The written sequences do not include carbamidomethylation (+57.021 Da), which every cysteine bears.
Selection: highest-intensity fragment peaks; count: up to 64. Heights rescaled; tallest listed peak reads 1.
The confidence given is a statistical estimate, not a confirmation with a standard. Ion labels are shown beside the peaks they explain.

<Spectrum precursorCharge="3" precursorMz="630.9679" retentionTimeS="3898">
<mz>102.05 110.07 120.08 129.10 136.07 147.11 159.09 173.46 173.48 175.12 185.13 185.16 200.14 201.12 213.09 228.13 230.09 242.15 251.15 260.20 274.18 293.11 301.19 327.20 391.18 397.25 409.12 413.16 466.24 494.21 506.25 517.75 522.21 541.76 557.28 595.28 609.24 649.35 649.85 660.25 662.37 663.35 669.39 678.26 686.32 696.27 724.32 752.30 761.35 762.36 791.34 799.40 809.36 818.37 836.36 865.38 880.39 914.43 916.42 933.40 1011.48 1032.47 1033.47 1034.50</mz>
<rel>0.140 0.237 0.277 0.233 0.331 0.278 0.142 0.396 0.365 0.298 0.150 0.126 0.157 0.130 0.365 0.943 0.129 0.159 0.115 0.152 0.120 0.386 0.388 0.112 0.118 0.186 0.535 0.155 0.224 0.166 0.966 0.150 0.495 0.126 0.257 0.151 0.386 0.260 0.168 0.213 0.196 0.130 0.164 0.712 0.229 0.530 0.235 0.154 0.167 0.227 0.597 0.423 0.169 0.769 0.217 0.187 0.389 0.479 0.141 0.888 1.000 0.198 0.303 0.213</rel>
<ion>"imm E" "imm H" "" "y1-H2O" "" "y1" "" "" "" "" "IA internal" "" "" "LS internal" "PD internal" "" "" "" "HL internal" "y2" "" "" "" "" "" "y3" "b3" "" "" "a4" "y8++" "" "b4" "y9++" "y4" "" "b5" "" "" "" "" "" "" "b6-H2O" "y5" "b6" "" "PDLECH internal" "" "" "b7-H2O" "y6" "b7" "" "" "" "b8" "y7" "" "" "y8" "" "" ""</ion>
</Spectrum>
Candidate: CQ[Ammonia-loss]HLSSIAPDLECHLK - 75% or another sequence or form - 25%
Observed mass: 1889.882 Da

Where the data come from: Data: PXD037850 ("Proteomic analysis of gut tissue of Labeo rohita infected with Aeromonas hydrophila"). Sample source (organism): Labeo rohita. Experimental condition: material: intestine tissue; treatment: vehicle (PBS injection); time: 48 hours post infection. The proteins had been digested by trypsin. Fragmentation was carried out by HCD, with Orbitrap Fusion as the instrument.